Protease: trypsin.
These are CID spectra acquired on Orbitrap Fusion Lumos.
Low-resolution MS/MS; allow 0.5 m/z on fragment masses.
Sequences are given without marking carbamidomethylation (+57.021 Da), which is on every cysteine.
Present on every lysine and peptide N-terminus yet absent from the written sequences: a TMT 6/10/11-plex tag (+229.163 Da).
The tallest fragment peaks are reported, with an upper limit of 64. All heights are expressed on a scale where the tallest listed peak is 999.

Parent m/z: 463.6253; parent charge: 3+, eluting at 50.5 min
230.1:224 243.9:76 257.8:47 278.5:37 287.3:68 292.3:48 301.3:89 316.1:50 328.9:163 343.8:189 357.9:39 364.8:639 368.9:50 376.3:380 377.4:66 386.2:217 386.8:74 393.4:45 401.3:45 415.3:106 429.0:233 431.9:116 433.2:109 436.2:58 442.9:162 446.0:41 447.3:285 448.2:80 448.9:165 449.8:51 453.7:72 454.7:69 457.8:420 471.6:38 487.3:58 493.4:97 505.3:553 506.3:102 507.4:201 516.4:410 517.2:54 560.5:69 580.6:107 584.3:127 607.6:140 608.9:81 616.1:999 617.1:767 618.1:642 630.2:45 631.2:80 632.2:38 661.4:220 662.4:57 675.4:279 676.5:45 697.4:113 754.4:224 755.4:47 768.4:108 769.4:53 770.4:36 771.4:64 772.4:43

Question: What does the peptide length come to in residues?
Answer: 8 residues.

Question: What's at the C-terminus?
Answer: K (lysine).

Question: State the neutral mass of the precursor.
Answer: Take the m/z, subtract 1.00728, multiply what remains by 3, and you get 1387.854 Da.

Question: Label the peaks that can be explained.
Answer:
y1 376.3
y2 505.3
y4 675.4
b3²⁺ 301.3
b5 771.4
b6²⁺ 442.9
b7²⁺ 507.4
y2-H2O 487.3
y7-H2O²⁺ 493.4
b3-NH3 584.3
b4-NH3 697.4
b1 or b5²⁺ 386.2
parent-H2O³⁺ 457.8
y1+i 377.4
y2+i 506.3
y4+i 676.5

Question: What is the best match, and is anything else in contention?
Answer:
  RQSLGIEK: 0.95

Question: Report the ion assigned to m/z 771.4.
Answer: m/z 771.4 is assigned as b5, that is, the first 5 residues (RQSLG), charge 1+.

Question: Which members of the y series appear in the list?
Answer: y1, y2 and y4.

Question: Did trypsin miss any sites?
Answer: 1, after R1.

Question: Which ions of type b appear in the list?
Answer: b3, b5, b6 and b7.